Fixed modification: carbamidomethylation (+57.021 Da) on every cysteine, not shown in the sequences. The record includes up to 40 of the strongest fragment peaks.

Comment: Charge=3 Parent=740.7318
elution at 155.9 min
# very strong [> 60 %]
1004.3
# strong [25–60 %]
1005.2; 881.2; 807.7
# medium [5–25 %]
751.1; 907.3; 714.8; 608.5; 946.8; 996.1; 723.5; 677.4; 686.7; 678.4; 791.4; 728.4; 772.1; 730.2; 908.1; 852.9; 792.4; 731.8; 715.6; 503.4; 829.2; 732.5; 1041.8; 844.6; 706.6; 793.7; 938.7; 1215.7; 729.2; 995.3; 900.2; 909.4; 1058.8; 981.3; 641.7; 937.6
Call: NVDMFLERPITIINGVFNK
Est. probability: 99%
Modifications: none; Formula: C101H162N26O28S; Precursor mass error: -1.7 ppm; Explained intensity: 51%; Cleavages seen: 10 of 18; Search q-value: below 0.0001; Precursor neutral mass: 2219.174 Da; Order taken from the database: N1-V2, R8-I12, G15-V16, F17-K19
Interpreted peaks: [(503.4, "y9^2 or b8^2"), (608.5, "y11^2 or b10^2"), (677.4, "y12-18^2"), (686.7, "y12^2"), (751.1, "y13^2"), (772.1, "b13^2"), (791.4, "y7"), (807.7, "y14^2"), (829.2, "b14^2"), (881.2, "y15^2"), (907.3, "b16^2"), (937.6, "y16-18^2"), (946.8, "y16^2"), (1004.3, "y17^2")]

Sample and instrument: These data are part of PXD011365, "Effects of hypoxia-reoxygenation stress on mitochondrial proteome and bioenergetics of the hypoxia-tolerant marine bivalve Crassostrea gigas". Taxon: Magallana gigas. The sample: material: gill mitochondria; extract: phosphoprotein-enriched mitochondrial proteins. Proteolysis was carried out with trypsin. Note that fragmentation was by CID. Fragment tolerance: 0.5 m/z.